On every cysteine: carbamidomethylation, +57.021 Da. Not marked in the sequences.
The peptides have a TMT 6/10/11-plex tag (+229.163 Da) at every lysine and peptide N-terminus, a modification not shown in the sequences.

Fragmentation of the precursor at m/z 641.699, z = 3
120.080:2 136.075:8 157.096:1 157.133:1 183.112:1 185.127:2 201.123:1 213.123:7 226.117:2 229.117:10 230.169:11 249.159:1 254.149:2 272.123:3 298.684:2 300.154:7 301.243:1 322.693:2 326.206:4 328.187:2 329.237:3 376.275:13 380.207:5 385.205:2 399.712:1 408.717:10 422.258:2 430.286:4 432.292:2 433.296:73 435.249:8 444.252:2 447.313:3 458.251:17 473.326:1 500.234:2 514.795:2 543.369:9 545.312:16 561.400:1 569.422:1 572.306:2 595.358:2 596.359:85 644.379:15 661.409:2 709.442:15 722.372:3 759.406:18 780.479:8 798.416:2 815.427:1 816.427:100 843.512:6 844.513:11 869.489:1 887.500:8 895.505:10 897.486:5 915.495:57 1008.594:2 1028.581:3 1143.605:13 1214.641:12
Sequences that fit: {"VTDVDGVLDALYGK": "confident, 99%"}
Molecular formula: C81[13C]8H145N17[15N]2O27 | Calculated mass: 1922.0766 Da | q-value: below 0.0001 | Protein: PYD and CARD domain containing (PYCARD, A0ABI7YZT8) | Location: 126-139 | Species: Felis catus | Precursor neutral mass: 1922.075 Da | Residues whose order the peaks leave open: none
Annotation:
- 136.075: Y immonium
- 157.096: internal-GV
- 157.133: internal-AL-CO
- 185.127: internal-AL
- 201.123: internal-LD-CO
- 229.117: internal-LD
- 230.169: cleaved tag
- 272.123: internal-VDG
- 298.684: y3 2+
- 300.154: internal-LDA
- 301.243: a1
- 328.187: internal-VLD
- 329.237: b1
- 376.275: y1
- 385.205: internal-DGVL
- 430.286: b2
- 433.296: y2
- 545.312: b3
- 596.359: y3
- 644.379: b4
- 709.442: y4
- 759.406: b5
- 780.479: y5
- 798.416: b6-H2O
- 816.427: b6
- 887.500: a7
- 895.505: y6
- 897.486: b7-H2O
- 915.495: b7
- 1008.594: y7
- 1028.581: b8
- 1143.605: b9
- 1214.641: b10

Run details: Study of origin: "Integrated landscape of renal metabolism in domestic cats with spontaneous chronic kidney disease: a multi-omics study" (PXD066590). The sample originates from Felis catus. Conditions of this sample: material: kidney cortex. Peptides were produced with trypsin as the protease. Instrument for these spectra: Orbitrap Fusion Lumos.